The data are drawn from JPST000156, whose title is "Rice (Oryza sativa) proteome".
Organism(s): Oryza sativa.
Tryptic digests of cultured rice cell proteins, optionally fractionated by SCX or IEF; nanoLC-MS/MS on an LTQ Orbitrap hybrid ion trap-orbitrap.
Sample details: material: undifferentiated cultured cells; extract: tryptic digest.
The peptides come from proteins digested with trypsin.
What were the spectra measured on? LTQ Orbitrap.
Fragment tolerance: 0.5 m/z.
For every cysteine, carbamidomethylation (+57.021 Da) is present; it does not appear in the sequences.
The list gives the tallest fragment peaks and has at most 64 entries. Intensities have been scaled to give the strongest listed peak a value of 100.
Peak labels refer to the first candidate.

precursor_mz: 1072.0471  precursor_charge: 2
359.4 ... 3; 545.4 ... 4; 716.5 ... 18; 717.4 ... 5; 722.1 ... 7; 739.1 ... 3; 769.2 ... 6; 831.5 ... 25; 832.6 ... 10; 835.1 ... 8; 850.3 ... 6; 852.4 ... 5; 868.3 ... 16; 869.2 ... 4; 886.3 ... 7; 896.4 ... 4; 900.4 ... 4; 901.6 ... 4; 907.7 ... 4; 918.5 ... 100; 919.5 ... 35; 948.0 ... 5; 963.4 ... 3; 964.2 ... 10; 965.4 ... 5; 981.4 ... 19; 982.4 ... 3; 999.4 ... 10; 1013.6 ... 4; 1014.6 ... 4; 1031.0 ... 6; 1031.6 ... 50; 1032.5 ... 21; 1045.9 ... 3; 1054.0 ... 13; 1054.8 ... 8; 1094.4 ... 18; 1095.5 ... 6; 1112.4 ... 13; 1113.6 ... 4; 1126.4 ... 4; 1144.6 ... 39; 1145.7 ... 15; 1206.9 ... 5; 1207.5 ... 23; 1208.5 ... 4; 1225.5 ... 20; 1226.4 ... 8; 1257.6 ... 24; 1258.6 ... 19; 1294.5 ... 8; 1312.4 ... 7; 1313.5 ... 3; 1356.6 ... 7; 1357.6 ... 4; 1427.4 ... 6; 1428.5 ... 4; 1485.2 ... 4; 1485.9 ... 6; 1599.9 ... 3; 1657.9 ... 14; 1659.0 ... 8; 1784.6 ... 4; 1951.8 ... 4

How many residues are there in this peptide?
The peptide is 21 residues long.

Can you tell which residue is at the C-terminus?
It is arginine (R).

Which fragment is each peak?
545.4 is y5 | 716.5 is y7 | 717.4 is y7+i | 831.5 is y8 | 832.6 is y8+i | 868.3 is b9-H2O | 869.2 is b9-H2O+i | 886.3 is b9 | 900.4 is y9-H2O | 907.7 is y18^2 | 918.5 is y9 | 919.5 is y9+i | 964.2 is y19^2 | 981.4 is b10-H2O | 982.4 is b10-H2O+i | 999.4 is b10 | 1013.6 is y10-H2O | 1031.6 is y10 | 1032.5 is y10+i | 1094.4 is b11-H2O | 1095.5 is b11-H2O+i | 1112.4 is b11 | 1144.6 is y11 | 1145.7 is y11+i | 1207.5 is b12-H2O | 1208.5 is b12-H2O+i | 1225.5 is b12 | 1226.4 is b12+i | 1257.6 is y12 | 1258.6 is y12+i | 1356.6 is y13 | 1357.6 is y13+i | 1485.9 is y14 | 1657.9 is y16 | 1659.0 is y16+i

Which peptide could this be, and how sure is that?
ESLGVGDEVLLLSDGNGELAR - high, 99%